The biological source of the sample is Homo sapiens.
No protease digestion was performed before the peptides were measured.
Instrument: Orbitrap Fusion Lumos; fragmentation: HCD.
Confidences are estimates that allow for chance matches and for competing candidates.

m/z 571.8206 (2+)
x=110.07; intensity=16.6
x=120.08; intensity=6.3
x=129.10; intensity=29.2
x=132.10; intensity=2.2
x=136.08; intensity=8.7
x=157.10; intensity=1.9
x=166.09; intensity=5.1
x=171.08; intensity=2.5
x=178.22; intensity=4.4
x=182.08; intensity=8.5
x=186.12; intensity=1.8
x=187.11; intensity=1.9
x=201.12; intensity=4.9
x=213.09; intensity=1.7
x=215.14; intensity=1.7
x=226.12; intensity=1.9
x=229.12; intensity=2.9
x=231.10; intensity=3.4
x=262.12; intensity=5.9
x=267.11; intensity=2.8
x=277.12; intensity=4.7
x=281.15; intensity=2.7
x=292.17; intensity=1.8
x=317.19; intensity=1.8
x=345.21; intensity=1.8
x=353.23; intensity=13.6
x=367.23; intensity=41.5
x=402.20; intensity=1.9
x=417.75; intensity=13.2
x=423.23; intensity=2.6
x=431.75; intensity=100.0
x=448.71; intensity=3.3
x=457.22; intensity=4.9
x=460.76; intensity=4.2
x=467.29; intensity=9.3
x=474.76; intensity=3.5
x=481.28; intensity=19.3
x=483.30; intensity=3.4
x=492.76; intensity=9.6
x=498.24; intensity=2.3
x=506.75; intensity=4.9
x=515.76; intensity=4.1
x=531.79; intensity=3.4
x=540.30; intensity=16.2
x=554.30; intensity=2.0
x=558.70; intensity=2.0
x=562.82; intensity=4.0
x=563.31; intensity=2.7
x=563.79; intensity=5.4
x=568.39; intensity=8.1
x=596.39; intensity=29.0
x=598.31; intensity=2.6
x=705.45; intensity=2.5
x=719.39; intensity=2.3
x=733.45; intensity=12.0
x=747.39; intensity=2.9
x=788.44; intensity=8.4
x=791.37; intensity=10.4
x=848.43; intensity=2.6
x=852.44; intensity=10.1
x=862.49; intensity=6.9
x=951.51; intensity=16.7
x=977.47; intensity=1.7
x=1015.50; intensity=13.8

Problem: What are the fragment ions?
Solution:
m/z 110.07: imm. H
m/z 136.08: imm. Y
m/z 182.08: y1+
m/z 201.12: int(EV-CO)
m/z 229.12: int(EV)
m/z 267.11: int(HE)
m/z 281.15: y2+
m/z 367.23: b6++
m/z 423.23: b7-NH3++
m/z 431.75: b7++
m/z 481.28: b8++
m/z 483.30: b4+
m/z 562.82: precursor-H2O++
m/z 563.31: precursor-NH3++
m/z 568.39: a5+
m/z 596.39: b5+
m/z 705.45: a6+
m/z 733.45: b6+
m/z 862.49: b7+

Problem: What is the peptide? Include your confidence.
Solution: RVINLHEVY, probability 0.99

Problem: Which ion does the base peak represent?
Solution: The ion b7++ gives the peak at m/z 431.75; it corresponds to the first 7 residues (RVINLHE), charge 2+.